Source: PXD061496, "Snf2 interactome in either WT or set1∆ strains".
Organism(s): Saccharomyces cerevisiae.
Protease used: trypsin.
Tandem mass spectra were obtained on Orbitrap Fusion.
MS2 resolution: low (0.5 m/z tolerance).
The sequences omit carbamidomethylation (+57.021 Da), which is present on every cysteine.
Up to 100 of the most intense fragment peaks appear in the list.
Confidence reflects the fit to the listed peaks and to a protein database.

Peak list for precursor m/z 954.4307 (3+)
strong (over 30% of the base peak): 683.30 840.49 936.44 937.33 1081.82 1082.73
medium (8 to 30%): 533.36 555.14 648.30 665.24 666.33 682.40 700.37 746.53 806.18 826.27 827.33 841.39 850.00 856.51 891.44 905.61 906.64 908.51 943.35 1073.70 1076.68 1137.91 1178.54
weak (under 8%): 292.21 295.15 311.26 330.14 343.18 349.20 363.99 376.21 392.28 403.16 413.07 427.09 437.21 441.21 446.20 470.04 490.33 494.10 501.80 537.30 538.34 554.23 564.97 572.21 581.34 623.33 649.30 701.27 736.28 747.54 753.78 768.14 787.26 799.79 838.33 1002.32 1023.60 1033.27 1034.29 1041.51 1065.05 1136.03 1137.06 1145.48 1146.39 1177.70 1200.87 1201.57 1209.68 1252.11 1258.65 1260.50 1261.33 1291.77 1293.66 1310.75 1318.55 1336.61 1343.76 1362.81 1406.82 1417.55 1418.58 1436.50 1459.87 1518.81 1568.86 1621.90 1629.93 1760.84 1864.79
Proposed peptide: GGNNTQQPGTNSHYNNTNTDNVSGLTR, confident
Calculated mass: 2860.2721 Da
Precursor error: -0.6 ppm
Protein match: Transcription regulatory protein SNF2 (SNF2, P22082)
Taxon: Saccharomyces cerevisiae
Neutral mass: 2860.270 Da
Specificity: one end was not made by the enzyme
Stretches of unproven order: G1-N4, G9-H13, Y14-N15, N18-D20, N21-V22, G24-R27
Fragment annotation:
y20++	1081.82
b10-H2O+	937.33
b7-NH3+ or y19-H2O+++	683.30
y23+++	840.49
b7-H2O+	682.40
b7+	700.37
y10+	1076.68
y7+	746.53
y5+	533.36
b7+ iso1	701.27
y23++	1260.50
y7+ iso1	747.54
y12+	1291.77
y4+	446.20
y19++	1033.27
b6-H2O+	554.23
y22++	1209.68
a11+	1041.51
b6+	572.21
y11+	1177.70
y14+	1568.86
b4+	343.18